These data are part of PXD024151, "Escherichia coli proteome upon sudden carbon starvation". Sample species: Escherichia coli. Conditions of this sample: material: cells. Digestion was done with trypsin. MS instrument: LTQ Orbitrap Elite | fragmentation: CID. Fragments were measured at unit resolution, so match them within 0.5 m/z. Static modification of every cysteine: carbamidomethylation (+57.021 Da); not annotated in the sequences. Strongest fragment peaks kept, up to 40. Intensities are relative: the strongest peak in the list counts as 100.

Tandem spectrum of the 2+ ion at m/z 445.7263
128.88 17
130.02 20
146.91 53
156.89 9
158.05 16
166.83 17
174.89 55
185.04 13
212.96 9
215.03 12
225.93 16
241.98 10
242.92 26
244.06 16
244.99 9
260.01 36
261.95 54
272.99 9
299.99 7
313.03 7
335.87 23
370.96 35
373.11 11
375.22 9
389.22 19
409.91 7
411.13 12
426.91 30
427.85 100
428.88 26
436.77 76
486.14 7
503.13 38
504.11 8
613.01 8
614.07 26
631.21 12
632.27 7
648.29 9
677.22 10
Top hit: QMQNELK
Certainty: very strong, 99%
Modified residues: none; Molecular formula: C36H63N11O13S; Share of listed intensity explained: 42%; From protein: Spermidine/putrescine import ATP-binding protein PotA (potA, P69876); Organism: Escherichia coli; Observed mass: 889.438 Da; Order not fixed by the main ion series: Q1-Q3, E5-L6
Fragment annotation: y1-17 130.02; y1 146.91; b2-18 or y2-18 241.98; b2-17 242.92; b2 or y2 260.01; b3-17 370.96; y3 389.22; precursor-18(2+) 436.77; y4-17 486.14; y4 503.13; y4+i 504.11; b5-18 613.01; b5-17 or y5-17 614.07; y5 or b5 631.21